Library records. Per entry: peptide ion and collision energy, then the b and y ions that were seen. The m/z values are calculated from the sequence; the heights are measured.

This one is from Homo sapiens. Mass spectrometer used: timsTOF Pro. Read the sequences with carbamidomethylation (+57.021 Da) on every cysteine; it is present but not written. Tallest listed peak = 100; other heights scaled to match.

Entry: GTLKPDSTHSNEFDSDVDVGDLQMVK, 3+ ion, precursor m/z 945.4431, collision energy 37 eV
(469.241, 100) b9²⁺
(618.364, 33) y5
(634.299, 98) b12²⁺
(707.833, 37) b13²⁺
(765.347, 42) b14²⁺
(790.413, 44) y7
(866.376, 49) b16²⁺
(889.481, 36) y8
(915.911, 42) b17²⁺
(937.474, 46) b9
(1004.508, 37) y9
(1068.481, 75) y19²⁺
(1103.577, 47) y10
(1218.037, 56) y22²⁺
(1218.604, 56) y11
(1282.084, 37) y23²⁺
(1305.635, 63) y12

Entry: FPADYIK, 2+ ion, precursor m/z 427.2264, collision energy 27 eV
(260.197, 44) y2
(316.166, 35) b3
(423.260, 51) y3
(431.193, 64) b4
(594.256, 32) b5
(706.377, 100) y6

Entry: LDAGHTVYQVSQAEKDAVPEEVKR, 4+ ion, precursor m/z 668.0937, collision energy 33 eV
(357.177, 63) b4
(379.214, 89) y6²⁺
(402.282, 46) y3
(464.267, 42) y8²⁺
(493.241, 80) b9²⁺
(494.236, 73) b5
(531.325, 57) y4
(585.828, 80) y10²⁺
(650.320, 19) b12²⁺
(660.367, 66) y5
(685.867, 77) y12²⁺
(694.352, 86) b7
(757.420, 100) y6
(793.413, 46) y14²⁺
(857.415, 37) b8
(871.921, 60) b16²⁺
(907.439, 46) b17²⁺
(927.526, 53) y8
(956.974, 58) b18²⁺
(985.474, 62) b9
(1042.553, 86) y9
(1084.542, 49) b10
(1171.574, 15) b11

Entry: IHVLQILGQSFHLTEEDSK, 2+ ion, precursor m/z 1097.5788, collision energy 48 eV
(350.219, 47) b3
(463.303, 98) b4
(591.361, 66) b5
(607.257, 100) y5
(704.445, 80) b6
(821.389, 47) y7
(874.551, 34) b8
(1192.548, 19) y10
(1373.769, 36) b12

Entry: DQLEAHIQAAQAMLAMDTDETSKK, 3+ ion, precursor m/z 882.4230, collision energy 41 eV
(357.177, 35) b3
(463.287, 26) y4
(468.233, 41) b8²⁺
(503.751, 56) b9²⁺
(539.270, 11) b10²⁺
(592.330, 44) y5
(603.299, 56) b11²⁺
(638.818, 100) b12²⁺
(685.321, 62) y12²⁺
(694.315, 42) b6
(707.357, 30) y6
(720.839, 37) y13²⁺
(760.880, 61) b14²⁺
(796.398, 42) b15²⁺
(807.400, 38) b7
(808.405, 16) y7
(919.432, 44) b17²⁺
(923.432, 60) y8
(935.458, 33) b8
(1006.495, 41) b9
(1045.006, 62) y19²⁺
(1054.472, 44) y9
(1077.532, 10) b10
(1125.509, 36) y10
(1205.591, 29) b11
(1238.593, 29) y11
(1276.628, 23) b12
(1369.634, 11) y12
(1407.669, 48) b13
(1568.729, 21) y14
(1639.767, 44) y15

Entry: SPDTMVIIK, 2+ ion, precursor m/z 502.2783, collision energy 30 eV
(260.197, 100) y2
(401.167, 72) b4
(472.349, 57) y4
(603.390, 85) y5
(631.276, 72) b6
(704.438, 79) y6
(819.464, 79) y7

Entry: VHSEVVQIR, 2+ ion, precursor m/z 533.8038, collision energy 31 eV
(237.135, 69) b2
(288.203, 83) y2
(324.167, 32) b3
(515.330, 46) y4
(552.278, 43) b5
(614.398, 81) y5
(743.441, 45) y6
(830.473, 100) y7